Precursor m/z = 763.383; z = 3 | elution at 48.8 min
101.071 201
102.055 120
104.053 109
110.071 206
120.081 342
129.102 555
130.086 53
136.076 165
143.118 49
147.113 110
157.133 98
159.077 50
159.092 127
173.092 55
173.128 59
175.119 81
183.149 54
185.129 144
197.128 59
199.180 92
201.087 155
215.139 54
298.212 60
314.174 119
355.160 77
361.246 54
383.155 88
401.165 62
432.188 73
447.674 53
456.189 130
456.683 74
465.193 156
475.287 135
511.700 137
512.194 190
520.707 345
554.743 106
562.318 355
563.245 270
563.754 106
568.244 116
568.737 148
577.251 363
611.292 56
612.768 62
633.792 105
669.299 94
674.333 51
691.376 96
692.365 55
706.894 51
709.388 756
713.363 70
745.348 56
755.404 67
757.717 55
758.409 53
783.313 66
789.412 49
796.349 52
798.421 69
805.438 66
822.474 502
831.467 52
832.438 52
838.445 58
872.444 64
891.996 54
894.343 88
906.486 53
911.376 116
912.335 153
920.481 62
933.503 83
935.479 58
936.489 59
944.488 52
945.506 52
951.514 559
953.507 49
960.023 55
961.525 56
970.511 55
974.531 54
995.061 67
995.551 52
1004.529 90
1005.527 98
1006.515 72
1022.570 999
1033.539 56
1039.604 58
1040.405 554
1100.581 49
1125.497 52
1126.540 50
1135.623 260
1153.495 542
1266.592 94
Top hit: EDGVMHDQQLIAELFSNTIK 50%; alternatively EDGVMHDQQIIAELFSNTIK 50%
These differ only by I and L, which have the same mass.
Explained peaks, taking the likeliest candidate: 147.11 (y1); 361.25 (y3); 475.29 (y4); 562.32 (y5); 709.39 (y6); 822.47 (y7); 951.51 (y8); 1022.57 (y9); 1135.62 (y10); 944.49 (y16^2+); 401.17 (b4); 912.34 (b8); 456.68 (b8^2+); 1040.41 (b9); 520.71 (b9^2+); 1153.50 (b10); 577.25 (b10^2+); 1266.59 (b11); 633.79 (b11^2+); 669.30 (b12^2+); 129.10 (y1-H2O); 130.09 (y1-NH3); 691.38 (y6-H2O); 692.37 (y6-NH3); 805.44 (y7-NH3); 933.50 (y8-H2O); 1004.53 (y9-H2O); 1005.53 (y9-NH3); 935.48 (y16-H2O^2+); 383.16 (b4-H2O); 894.34 (b8-H2O); 447.67 (b8-H2O^2+); 511.70 (b9-H2O^2+); 512.19 (b9-NH3^2+); 568.24 (b10-H2O^2+); 568.74 (b10-NH3^2+); 102.06 (a1); 1125.50 (a10); 757.72 (p-NH3^3+); 157.13 (int(IA-CO)); 173.09 (int(AE-CO)); 185.13 (int(IA)); 197.13 (int(TI-H2O)); 201.09 (int(AE)); 215.14 (int(TI)); 298.21 (int(LIA)); 314.17 (int(IAE)); 101.07 (imm(Q)); 104.05 (imm(M)); 110.07 (imm(H)); 120.08 (imm(F))

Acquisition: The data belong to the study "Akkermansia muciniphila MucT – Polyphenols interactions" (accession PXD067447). The sample originates from Akkermansia muciniphila ATCC BAA-835. Experimental condition: strain: MucT (ATCC BAA-835); material: cells; medium: basal medium; treatment: vehicle control; time: 21 h. The protease here was trypsin. Setup: Orbitrap Exploris 480, HCD.